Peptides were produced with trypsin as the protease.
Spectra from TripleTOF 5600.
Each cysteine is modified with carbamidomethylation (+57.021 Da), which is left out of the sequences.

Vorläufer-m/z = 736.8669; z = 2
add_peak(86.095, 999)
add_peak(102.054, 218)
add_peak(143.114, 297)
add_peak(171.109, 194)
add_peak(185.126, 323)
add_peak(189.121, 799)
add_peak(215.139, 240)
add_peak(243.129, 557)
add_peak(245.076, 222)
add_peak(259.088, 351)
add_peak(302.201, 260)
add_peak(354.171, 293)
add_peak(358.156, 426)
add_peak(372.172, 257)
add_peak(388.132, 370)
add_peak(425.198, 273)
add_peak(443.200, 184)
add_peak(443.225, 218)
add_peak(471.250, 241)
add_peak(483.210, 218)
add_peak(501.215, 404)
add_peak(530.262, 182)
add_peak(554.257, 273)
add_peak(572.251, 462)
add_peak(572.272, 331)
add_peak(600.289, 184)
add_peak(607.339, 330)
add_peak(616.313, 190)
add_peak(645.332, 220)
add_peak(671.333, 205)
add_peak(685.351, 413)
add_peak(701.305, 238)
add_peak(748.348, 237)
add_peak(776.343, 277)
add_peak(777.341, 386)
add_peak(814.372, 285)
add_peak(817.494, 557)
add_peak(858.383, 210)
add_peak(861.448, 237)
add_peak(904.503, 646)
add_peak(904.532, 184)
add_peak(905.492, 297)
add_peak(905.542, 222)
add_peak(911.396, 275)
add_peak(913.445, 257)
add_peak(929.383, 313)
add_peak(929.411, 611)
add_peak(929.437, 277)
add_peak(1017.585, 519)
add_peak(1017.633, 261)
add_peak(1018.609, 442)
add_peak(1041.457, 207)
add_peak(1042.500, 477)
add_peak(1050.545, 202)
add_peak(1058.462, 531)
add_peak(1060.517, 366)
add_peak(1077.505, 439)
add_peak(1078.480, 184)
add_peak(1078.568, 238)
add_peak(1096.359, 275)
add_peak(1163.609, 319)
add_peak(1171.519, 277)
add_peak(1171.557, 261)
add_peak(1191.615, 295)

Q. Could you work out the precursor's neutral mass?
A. 1471.719 Da, i.e. (m/z − 1.00728) × 2.

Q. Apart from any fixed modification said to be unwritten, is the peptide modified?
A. None.

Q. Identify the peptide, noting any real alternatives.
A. ALEEELEDLELGL, probability 0.99

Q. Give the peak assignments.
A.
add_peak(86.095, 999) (Imm-L/I)
add_peak(102.054, 218) (Imm-E)
add_peak(143.114, 297) (n/a)
add_peak(171.109, 194) (y2-H2O)
add_peak(185.126, 323) (b2)
add_peak(189.121, 799) (y2)
add_peak(215.139, 240) (n/a)
add_peak(243.129, 557) (n/a)
add_peak(245.076, 222) (n/a)
add_peak(259.088, 351) (n/a)
add_peak(302.201, 260) (y3)
add_peak(354.171, 293) (n/a)
add_peak(358.156, 426) (internal LED)
add_peak(372.172, 257) (internal LEE)
add_peak(388.132, 370) (internal EEE)
add_peak(425.198, 273) (b4-H2O)
add_peak(443.200, 184) (b4)
add_peak(443.225, 218) (n/a)
add_peak(471.250, 241) (n/a)
add_peak(483.210, 218) (n/a)
add_peak(501.215, 404) (internal LEEE)
add_peak(530.262, 182) (n/a)
add_peak(554.257, 273) (n/a)
add_peak(572.251, 462) (b5)
add_peak(572.272, 331) (n/a)
add_peak(600.289, 184) (n/a)
add_peak(607.339, 330) (n/a)
add_peak(616.313, 190) (n/a)
add_peak(645.332, 220) (n/a)
add_peak(671.333, 205) (n/a)
add_peak(685.351, 413) (n/a)
add_peak(701.305, 238) (n/a)
add_peak(748.348, 237) (n/a)
add_peak(776.343, 277) (n/a)
add_peak(777.341, 386) (n/a)
add_peak(814.372, 285) (b7)
add_peak(817.494, 557) (n/a)
add_peak(858.383, 210) (n/a)
add_peak(861.448, 237) (n/a)
add_peak(904.503, 646) (n/a)
add_peak(904.532, 184) (n/a)
add_peak(905.492, 297) (n/a)
add_peak(905.542, 222) (n/a)
add_peak(911.396, 275) (b8-H2O)
add_peak(913.445, 257) (n/a)
add_peak(929.383, 313) (n/a)
add_peak(929.411, 611) (b8)
add_peak(929.437, 277) (n/a)
add_peak(1017.585, 519) (n/a)
add_peak(1017.633, 261) (n/a)
add_peak(1018.609, 442) (n/a)
add_peak(1041.457, 207) (n/a)
add_peak(1042.500, 477) (b9)
add_peak(1050.545, 202) (n/a)
add_peak(1058.462, 531) (n/a)
add_peak(1060.517, 366) (n/a)
add_peak(1077.505, 439) (n/a)
add_peak(1078.480, 184) (n/a)
add_peak(1078.568, 238) (n/a)
add_peak(1096.359, 275) (n/a)
add_peak(1163.609, 319) (n/a)
add_peak(1171.519, 277) (b10)
add_peak(1171.557, 261) (n/a)
add_peak(1191.615, 295) (n/a)

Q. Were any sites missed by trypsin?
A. No, none.

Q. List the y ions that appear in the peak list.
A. y2 and y3.

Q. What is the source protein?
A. Partner of Y14 and mago (PYM1, Q9BRP8), residues 192 to 204.

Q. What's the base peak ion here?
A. That peak, m/z 86.095, is Imm-L/I: the immonium ion of leucine or isoleucine.